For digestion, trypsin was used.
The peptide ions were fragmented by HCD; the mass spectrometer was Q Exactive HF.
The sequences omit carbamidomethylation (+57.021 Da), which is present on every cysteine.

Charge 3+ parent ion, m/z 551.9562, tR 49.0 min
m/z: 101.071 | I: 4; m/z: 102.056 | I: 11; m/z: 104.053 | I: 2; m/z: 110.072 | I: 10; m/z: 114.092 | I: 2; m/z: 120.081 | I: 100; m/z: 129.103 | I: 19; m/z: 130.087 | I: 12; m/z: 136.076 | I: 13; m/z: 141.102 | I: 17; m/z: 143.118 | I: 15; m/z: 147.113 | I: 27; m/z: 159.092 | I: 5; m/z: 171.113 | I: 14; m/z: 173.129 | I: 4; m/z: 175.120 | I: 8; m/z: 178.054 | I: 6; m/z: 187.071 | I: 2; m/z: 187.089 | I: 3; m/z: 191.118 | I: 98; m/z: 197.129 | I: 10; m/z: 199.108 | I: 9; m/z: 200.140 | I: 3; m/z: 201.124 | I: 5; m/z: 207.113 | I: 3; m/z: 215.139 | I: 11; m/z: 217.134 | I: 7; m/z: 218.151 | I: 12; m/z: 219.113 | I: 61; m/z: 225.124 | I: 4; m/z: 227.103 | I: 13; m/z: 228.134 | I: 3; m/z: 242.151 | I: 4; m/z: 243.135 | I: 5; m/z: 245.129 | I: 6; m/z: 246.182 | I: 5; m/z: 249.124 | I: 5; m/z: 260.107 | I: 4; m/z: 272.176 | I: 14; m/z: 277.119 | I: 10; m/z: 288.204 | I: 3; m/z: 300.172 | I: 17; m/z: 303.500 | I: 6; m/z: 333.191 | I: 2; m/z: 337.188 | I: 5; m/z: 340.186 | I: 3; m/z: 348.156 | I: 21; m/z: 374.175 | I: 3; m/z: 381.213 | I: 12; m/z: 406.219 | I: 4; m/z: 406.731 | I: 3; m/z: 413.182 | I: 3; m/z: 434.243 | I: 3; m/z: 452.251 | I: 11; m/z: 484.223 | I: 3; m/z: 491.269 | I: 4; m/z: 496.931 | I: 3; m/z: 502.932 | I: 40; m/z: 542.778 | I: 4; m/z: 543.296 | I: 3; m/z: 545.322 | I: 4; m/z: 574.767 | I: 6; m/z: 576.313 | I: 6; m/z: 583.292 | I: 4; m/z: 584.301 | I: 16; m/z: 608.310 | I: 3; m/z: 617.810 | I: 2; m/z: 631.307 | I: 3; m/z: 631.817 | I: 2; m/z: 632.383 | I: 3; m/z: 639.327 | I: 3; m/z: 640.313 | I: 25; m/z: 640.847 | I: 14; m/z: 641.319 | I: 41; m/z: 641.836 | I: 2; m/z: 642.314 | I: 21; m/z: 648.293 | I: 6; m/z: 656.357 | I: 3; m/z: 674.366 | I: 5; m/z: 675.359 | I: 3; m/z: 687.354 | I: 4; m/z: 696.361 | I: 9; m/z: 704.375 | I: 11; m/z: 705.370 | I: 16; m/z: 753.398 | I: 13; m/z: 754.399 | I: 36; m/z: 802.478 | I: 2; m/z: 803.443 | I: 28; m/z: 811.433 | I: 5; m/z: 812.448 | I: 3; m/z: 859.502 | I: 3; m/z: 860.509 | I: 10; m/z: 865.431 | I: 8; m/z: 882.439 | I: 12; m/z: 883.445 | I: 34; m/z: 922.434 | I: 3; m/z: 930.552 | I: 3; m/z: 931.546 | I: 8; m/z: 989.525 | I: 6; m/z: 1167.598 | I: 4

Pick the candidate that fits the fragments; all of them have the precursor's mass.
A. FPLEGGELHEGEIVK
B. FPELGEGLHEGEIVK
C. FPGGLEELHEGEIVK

The peptide is FPELGEGLHEGEIVK (B). b and y ions with a match: 11 for A, 14 for B and 9 for C.

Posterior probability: 99%
Explained peaks: y1 at 147.11; y2 at 246.18; y5 at 545.32; y6 at 674.37; y7 at 811.43; y7²⁺ at 406.22; y9²⁺ at 491.27; y11 at 1167.60; y11²⁺ at 584.30; y12²⁺ at 640.85; y13²⁺ at 705.37; y14³⁺ at 502.93; b2 at 245.13; b3 at 374.18; b12²⁺ at 648.29; y1-H2O at 129.10; y1-NH3 at 130.09; y6-H2O at 656.36; y13-H2O²⁺ at 696.36; b11-H2O²⁺ at 574.77; a2 at 217.13; int PEL at 340.19; E immonium at 102.06; H immonium at 110.07; F immonium at 120.08
Likely co-fragmented peptide: AFEIGMAYAK [z=2] - y2 at 218.15; b2 at 219.11; b3 at 348.16; y3 at 381.21; y4 at 452.25; y5 at 583.29; y6 at 640.31; y7 at 753.40; y8 at 882.44